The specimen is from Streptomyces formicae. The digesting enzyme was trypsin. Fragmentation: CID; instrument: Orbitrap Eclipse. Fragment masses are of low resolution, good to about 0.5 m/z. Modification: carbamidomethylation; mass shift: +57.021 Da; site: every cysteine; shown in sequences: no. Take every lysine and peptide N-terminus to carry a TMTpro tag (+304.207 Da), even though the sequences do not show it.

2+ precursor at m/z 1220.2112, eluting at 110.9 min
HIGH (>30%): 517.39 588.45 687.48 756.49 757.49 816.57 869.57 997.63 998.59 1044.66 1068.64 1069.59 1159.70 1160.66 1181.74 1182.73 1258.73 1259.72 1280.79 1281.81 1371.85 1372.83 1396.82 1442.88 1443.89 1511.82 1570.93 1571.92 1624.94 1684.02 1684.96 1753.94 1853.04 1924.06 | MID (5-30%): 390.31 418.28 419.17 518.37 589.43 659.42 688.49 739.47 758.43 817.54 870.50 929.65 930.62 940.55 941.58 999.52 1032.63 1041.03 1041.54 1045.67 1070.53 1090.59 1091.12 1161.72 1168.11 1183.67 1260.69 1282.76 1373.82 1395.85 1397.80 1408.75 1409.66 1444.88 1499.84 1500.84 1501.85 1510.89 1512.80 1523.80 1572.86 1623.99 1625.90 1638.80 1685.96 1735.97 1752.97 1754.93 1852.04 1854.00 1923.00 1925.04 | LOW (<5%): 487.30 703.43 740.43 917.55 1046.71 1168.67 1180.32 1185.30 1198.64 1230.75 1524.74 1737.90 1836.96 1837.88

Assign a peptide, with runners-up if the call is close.
LVAVEIDDVLAGALPATIQAR, firm

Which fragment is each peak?
390.31 a1, 418.28 b1, 419.17 b1 M+1, 487.30 y4, 517.39 b2, 518.37 b2 M+1, 588.45 b3 or y5, 659.42 y6, 687.48 b4, 688.49 b4 M+1, 739.47 y7-NH3, 740.43 y7-NH3 M+1, 756.49 y7, 757.49 y7 M+1, 816.57 b5, 817.54 b5 M+1, 869.57 y8, 870.50 y8 M+1, 917.55 y18-H2O++, 929.65 b6, 930.62 b6 M+1, 940.55 y9, 997.63 y10, 1044.66 b7, 1045.67 b7 M+1, 1068.64 y11, 1159.70 b8, 1160.66 b8 M+1, 1181.74 y12, 1230.75 a9, 1258.73 b9, 1280.79 y13, 1371.85 b10, 1395.85 y14, 1442.88 b11, 1499.84 b12, 1510.89 y15, 1570.93 b13, 1623.99 y16, 1684.02 b14, 1735.97 y17-NH3, 1752.97 y17, 1852.04 y18, 1923.00 y19